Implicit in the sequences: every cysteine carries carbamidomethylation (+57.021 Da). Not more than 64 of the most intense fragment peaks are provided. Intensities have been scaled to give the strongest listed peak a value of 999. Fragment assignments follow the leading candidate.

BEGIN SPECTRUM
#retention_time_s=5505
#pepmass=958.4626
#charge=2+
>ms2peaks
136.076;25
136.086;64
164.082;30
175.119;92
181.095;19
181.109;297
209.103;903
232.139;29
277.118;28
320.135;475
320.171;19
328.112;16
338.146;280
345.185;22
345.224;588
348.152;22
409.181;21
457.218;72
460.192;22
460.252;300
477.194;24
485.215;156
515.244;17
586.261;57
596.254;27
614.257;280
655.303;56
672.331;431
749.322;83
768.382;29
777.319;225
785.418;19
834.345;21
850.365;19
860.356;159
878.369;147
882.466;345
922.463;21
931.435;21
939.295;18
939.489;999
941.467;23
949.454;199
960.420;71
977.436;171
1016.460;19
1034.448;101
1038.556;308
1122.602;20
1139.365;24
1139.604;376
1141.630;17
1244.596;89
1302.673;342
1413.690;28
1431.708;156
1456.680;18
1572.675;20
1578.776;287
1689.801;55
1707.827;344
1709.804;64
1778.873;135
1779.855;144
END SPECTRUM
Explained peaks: {"y1": 175.119, "y2": 232.139, "y3": 345.224, "y4": 460.252, "y6": 672.331, "y7": 785.418, "y8": 882.466, "y9": 939.489, "y10": 1038.556, "y11": 1139.604, "y12": 1302.673, "y13": 1431.708, "y14": 1578.776, "y15": 1707.827, "y16": 1778.873, "b2": 209.103, "b3": 338.146, "b4": 485.215, "b5": 614.257, "b6": 777.319, "b7": 878.369, "b8": 977.436, "b9": 1034.448, "b11": 1244.596, "b13": 1456.680, "y6-NH3": 655.303, "y7-NH3": 768.382, "y9-NH3": 922.463, "y13-H2O": 1413.690, "y15-H2O": 1689.801, "b3-H2O": 320.135, "b7-H2O": 860.356, "a2": 181.109, "a4": 457.218, "a5": 586.261, "a6": 749.322, "parent-H2O^2+": 949.454, "internal EF": 277.118, "internal PDD": 328.112, "internal AEFE": 477.194, "Imm-Y": 136.076}
Leading candidate: HAEFEYTVGPIPDDLGR
Estimated confidence: almost certain
Next best: none close
Mods: none; Backbone bonds with an ion: 15 of 16; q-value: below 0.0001; Source protein: Alpha-mannosidase (NEMVEDRAFT_v1g244860, A7SFA1); Residues: 687-703; Neutral mass: 1914.911 Da; Residues the ladder does not order: P12-D13

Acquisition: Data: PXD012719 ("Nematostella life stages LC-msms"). The specimen is from Nematostella vectensis. Enzymatic digestion was performed using trypsin. Fragmentation by HCD; spectra measured on Q Exactive.